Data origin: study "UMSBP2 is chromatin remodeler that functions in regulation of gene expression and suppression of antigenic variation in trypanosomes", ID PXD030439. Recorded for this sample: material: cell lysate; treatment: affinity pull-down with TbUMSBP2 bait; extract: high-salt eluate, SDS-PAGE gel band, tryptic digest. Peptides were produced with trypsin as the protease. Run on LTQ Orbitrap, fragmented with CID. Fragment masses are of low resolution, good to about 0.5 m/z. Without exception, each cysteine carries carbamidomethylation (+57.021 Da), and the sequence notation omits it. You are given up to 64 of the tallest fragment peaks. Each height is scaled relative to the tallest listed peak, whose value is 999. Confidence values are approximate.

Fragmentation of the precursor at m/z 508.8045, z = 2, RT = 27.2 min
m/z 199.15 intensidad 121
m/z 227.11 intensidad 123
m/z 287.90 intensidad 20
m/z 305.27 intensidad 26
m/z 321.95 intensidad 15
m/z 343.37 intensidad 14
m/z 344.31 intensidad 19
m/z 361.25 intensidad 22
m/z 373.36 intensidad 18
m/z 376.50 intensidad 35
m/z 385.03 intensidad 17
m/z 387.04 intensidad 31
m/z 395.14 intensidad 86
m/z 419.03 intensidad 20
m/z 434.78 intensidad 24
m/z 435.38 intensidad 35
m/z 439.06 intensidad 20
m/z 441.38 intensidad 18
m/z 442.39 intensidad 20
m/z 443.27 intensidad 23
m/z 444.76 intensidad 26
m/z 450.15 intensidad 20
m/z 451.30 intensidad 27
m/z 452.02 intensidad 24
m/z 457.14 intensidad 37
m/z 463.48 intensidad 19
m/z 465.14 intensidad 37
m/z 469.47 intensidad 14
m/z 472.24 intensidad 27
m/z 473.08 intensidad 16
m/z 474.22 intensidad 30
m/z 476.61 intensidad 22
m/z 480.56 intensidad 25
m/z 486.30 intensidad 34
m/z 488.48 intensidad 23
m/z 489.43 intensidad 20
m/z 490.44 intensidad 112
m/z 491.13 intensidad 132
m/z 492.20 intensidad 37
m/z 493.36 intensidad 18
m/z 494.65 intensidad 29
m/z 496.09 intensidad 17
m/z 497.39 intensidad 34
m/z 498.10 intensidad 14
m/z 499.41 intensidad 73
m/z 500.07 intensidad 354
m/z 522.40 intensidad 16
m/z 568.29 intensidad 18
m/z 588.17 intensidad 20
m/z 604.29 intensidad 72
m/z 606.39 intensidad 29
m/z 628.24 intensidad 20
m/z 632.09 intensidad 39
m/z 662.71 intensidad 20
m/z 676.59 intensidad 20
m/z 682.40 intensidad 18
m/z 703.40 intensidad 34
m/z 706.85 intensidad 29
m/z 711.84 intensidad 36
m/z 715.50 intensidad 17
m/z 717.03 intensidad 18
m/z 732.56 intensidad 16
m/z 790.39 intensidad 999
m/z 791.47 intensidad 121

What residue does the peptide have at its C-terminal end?
Lysine, i.e. K.

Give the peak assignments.
- y3, 305.27
- y6, 604.29
- y7, 703.40
- y8, 790.39
- b2, 227.11
- y5-NH3, 472.24
- b4-H2O, 395.14
- a2, 199.15
- p-H2O++, 500.07
- y8 iso1, 791.47

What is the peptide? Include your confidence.
IISVDIATGK - firm, 99%

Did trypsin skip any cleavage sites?
No site was missed.

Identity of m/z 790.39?
For m/z 790.39, the assignment is y8: the last 8 residues (SVDIATGK), charge 1+.

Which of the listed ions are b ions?
b2.